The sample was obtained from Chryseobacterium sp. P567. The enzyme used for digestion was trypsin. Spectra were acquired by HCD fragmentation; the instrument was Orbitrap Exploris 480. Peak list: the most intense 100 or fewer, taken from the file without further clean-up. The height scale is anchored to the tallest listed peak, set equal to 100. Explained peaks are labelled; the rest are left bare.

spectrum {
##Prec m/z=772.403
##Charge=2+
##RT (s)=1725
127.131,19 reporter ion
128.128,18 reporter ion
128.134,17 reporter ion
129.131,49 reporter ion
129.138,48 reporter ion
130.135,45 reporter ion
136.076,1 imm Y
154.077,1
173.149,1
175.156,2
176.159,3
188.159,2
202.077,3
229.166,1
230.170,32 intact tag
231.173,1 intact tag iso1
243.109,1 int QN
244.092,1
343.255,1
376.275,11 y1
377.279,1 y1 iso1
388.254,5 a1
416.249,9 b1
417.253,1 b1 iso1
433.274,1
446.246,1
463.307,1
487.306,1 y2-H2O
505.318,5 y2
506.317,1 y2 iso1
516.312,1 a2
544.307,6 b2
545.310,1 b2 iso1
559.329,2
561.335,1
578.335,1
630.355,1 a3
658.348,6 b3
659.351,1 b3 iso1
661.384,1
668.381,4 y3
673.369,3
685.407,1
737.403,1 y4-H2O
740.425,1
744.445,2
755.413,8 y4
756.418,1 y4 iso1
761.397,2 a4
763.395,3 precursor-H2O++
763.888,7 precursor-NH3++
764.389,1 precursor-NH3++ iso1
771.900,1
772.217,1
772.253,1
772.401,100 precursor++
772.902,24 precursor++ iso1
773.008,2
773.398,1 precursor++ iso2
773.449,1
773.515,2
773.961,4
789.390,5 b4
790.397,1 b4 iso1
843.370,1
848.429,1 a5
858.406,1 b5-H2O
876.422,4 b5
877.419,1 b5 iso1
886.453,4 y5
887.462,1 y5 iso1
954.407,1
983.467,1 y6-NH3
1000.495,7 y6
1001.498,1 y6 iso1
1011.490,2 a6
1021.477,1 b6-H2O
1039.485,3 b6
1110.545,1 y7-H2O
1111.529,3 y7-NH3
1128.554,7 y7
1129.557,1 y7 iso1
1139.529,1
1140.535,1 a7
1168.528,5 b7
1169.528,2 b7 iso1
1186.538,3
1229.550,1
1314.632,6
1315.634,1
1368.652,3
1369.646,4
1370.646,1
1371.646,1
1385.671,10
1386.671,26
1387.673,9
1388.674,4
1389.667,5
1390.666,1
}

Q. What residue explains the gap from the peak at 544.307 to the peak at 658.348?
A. It works out to 114.041, which fits asparagine (N) (residue mass 114.043).

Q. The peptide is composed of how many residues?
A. A total of 8 residues.

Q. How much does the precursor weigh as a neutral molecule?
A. M = (m/z − 1.00728) × 2 = 1542.791 Da.

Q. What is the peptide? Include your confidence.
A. [TMT6plex]-WQNMSYEK[TMT6plex]
How sure: 99%

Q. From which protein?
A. 23S rRNA (Uracil(1939)-C(5))-methyltransferase RlmD (rlmD, A0A411DI34, Chryseobacterium indologenes), residues 88 to 95; number of other genes with the same peptide: 3.

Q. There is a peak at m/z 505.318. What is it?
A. What appears at m/z 505.318 is y2, namely the last 2 residues (EK), charge 1+.

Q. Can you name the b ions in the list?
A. b1, b2, b3, b4, b5, b6 and b7.